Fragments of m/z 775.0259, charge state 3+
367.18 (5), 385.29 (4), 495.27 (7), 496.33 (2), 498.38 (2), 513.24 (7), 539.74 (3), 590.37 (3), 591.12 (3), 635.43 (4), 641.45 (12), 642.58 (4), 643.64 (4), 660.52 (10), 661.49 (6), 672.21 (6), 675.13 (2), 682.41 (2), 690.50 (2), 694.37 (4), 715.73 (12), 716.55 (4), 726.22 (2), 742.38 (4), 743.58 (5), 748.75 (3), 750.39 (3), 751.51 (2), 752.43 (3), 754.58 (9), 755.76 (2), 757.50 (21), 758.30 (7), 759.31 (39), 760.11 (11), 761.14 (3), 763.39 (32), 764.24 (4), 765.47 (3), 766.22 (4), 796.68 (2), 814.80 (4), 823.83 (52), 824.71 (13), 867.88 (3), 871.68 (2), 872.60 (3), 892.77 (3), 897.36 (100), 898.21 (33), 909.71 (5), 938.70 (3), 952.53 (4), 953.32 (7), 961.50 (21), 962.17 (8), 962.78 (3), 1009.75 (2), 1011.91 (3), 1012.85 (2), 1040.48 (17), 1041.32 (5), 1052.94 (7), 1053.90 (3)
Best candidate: EDGTQFESSYTFNRPLEFR, 0.99
Molecular formula: C103H147N27O35; Precursor mass error: +0.2 ppm; Intensity explained: 42%; Bonds covered: 6 of 18; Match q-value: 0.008; Measured neutral mass: 2322.056 Da
Matched peaks:
* 715.73 = y11^2+
* 759.31 = y12^2+
* 823.83 = y13^2+
* 897.36 = y14^2+
* 641.45 = y15^3+
* 1040.48 = y17^2+
* 513.24 = b5-H2O

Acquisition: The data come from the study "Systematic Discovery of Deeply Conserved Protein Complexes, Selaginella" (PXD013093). The sample was obtained from Selaginella moellendorffii. The sample: run type: fraction series; material: green tissue; extract: native protein extract, size exclusion chromatography; fraction: SEC fraction 03. Protein digestion was performed with trypsin. Measured on Orbitrap Fusion Lumos. Fragment m/z values are accurate only to about 0.5.